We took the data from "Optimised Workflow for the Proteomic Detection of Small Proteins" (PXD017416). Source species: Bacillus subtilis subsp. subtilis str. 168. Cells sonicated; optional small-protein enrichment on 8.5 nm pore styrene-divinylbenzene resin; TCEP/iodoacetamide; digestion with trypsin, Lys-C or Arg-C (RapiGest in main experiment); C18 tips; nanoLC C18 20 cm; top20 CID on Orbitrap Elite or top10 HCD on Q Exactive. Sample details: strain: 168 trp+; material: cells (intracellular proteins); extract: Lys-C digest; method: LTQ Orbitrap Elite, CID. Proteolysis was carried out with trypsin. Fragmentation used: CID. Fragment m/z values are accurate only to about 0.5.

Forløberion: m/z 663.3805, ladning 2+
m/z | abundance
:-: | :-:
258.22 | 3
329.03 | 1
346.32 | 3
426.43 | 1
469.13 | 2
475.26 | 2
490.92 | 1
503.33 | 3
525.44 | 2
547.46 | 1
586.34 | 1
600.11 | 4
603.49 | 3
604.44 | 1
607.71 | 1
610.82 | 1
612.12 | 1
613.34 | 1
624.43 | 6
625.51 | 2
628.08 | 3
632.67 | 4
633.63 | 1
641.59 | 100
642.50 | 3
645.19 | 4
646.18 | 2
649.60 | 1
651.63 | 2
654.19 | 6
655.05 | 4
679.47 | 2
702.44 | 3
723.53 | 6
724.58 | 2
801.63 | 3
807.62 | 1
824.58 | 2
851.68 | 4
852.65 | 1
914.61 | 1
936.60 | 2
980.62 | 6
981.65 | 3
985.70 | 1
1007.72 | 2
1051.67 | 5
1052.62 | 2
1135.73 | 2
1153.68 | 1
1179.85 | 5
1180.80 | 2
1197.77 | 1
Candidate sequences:
1) [+26.0157]-TGRAIVVQEAQK: 85%
PTMs: an acetaldehyde adduct on the N-terminus
Calculated monoisotopic mass: 1324.7463 Da
Precursor error: +0.1 ppm
Protein: Pyruvate dehydrogenase E1 component subunit beta (pdhB, P21882)
Position in protein: 254-265
Protein's organism: Bacillus subtilis
Precursor neutral mass: 1324.746 Da
Stretches of unproven order: G2-I5
Fragment matches: y2-NH3 = 258.22; y3 = 346.32; y4 = 475.26; b5 = 525.44; y11²⁺ = 600.11; y5 = 603.49; y5 13C = 604.44; b6 = 624.43; b6 13C = 625.51; y6 = 702.44; b7 = 723.53; b7 13C = 724.58; y7 = 801.63; b8 = 851.68; b8 13C = 852.65; b9 = 980.62; b9 13C = 981.65; b10 = 1051.67; b10 13C = 1052.62; b11 = 1179.85